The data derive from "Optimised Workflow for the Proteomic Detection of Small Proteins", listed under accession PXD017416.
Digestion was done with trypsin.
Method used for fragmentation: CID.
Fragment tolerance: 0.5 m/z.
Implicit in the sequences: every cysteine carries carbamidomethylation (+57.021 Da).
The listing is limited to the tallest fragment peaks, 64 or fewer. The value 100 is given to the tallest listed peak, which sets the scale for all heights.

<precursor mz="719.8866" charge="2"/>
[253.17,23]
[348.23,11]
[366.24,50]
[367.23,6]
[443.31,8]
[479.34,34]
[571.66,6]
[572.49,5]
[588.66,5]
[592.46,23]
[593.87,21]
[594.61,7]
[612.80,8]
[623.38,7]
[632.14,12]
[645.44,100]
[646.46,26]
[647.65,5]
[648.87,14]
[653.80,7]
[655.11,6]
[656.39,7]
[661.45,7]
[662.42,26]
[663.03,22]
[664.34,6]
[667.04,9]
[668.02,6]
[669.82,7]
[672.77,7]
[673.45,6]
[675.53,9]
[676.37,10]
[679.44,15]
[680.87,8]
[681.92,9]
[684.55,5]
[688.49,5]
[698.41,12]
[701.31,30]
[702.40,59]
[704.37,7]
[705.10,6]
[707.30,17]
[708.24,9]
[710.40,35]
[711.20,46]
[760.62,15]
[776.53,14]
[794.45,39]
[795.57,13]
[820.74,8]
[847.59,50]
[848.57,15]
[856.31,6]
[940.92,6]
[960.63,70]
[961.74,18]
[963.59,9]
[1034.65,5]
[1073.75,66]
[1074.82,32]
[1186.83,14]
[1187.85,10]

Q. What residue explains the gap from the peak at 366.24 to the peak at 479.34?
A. A difference of 113.10 is observed; it matches leucine or isoleucine (L/I), residue mass 113.08.

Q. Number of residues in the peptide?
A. The peptide is 13 residues long.

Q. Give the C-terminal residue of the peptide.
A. R = arginine.

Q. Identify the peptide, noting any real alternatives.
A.
* DHIIISDPKSGTR (confidence 0.99)

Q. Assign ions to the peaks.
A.
* 253.17 = b2
* 348.23 = b3-H2O
* 366.24 = b3
* 367.23 = b3 isotope
* 479.34 = b4
* 592.46 = b5
* 593.87 = y11++
* 645.44 = y6
* 646.46 = y6 isotope
* 661.45 = b6-H2O
* 662.42 = y12++ or b6-NH3
* 679.44 = b6
* 711.20 = parent-H2O++
* 760.62 = y7
* 776.53 = b7-H2O
* 794.45 = b7
* 795.57 = b7 isotope
* 847.59 = y8
* 848.57 = y8 isotope
* 960.63 = y9
* 961.74 = y9 isotope
* 1073.75 = y10
* 1074.82 = y10 isotope
* 1186.83 = y11
* 1187.85 = y11 isotope

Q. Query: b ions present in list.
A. b2, b3, b4, b5, b6 and b7.